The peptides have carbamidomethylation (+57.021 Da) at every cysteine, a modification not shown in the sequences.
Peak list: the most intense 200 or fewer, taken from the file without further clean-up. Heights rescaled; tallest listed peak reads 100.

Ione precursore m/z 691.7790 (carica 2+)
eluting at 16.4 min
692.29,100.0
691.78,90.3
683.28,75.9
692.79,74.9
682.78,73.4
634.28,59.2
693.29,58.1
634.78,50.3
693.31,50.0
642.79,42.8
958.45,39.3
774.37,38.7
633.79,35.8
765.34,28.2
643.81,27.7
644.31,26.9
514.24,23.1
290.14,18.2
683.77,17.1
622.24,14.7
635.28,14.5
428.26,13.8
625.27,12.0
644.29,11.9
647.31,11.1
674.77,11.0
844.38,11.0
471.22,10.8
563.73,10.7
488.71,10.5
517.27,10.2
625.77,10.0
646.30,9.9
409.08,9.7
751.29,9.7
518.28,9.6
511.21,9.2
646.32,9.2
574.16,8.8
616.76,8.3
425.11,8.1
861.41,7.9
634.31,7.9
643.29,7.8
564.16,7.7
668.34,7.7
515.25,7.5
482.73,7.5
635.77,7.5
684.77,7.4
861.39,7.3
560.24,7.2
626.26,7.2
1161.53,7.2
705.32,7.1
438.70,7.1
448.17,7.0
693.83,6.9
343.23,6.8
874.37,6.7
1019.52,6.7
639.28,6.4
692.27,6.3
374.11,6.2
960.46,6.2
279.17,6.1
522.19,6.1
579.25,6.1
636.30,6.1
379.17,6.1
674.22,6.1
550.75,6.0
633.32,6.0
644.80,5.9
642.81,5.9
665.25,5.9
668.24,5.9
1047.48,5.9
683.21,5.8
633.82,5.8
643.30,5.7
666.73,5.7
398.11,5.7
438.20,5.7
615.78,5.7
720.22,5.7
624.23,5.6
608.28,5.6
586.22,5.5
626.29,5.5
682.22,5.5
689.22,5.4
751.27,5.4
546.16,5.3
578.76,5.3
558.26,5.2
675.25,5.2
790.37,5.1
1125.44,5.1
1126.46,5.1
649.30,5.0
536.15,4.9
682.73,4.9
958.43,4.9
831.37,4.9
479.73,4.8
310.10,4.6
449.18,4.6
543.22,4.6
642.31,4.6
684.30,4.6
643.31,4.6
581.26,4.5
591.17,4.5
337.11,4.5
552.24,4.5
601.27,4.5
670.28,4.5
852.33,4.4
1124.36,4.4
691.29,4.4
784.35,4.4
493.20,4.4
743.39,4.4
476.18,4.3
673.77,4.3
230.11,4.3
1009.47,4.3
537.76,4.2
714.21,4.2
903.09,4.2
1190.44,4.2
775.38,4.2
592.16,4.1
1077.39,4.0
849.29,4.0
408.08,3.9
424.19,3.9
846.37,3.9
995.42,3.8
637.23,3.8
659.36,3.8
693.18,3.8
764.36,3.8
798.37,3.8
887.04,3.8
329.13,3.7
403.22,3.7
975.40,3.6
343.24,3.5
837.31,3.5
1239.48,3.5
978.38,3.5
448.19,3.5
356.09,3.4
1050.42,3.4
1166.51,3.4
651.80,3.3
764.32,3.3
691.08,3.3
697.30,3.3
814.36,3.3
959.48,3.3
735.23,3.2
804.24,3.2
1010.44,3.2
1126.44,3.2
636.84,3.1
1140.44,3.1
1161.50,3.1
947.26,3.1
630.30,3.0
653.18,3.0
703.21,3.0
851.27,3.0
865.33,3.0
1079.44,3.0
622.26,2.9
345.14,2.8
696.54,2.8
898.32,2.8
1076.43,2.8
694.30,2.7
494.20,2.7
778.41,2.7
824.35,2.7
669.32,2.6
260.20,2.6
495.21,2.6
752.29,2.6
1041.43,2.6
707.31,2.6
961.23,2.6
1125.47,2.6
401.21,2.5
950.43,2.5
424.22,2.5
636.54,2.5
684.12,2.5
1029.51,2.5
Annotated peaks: y2 +DR (290.14) | y3 +I (403.22) | y4 +N (517.27) | y5 +E (646.32) | y6 +Q (774.37) | y7 +S (861.41) | y8 +P (958.45) | y8++ (479.73) | y9 +S[Phospho] (1125.44) | b3 +QES[Phospho] (425.11) | y7-NH3 (844.38) | y8-NH3++ (471.22) | y9-H3PO4++ (514.24) | y10-H3PO4++ (578.76) | b3-NH3 (408.08) | b5-H3PO4 (511.21) | b5-H2O (591.17) | b5-NH3 (592.16) | b6-H3PO4 (639.28) | b6-NH3 (720.22) | b10-H2O (1190.44) | a2 (230.11) | precursor-H3PO4++ (642.79) | precursor-H2O++ (682.78) | precursor-NH3++ (683.28) | precursor++ (691.78) | int PSQENI (669.32) | precursor-H3PO4++ M+1 (643.29) | precursor-NH3++ M+1 (683.77) | precursor++ M+1 (692.29) | precursor++ M+2 (692.79) | y6 M+1 (775.38) | y9 M+1 (1126.44)
Match: QES[Phospho]PSQENIDR
Estimated probability: 0.99
Mods: phosphorylation on S3
Molecular formula: C51H84N17O26P
Calculated monoisotopic mass: 1381.5511 Da
Share of listed intensity explained: 39%
Bond coverage: 8 of 10
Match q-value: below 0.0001
Protein: NEDD8 ultimate buster 1 (NUB1, Q9Y5A7)
Order taken from the database: Q1-E2, D10-R11

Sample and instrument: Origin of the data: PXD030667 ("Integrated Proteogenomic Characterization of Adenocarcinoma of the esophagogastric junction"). The sample analysed here came from Homo sapiens. Enzyme: trypsin. The instrument in this experiment was autoflex.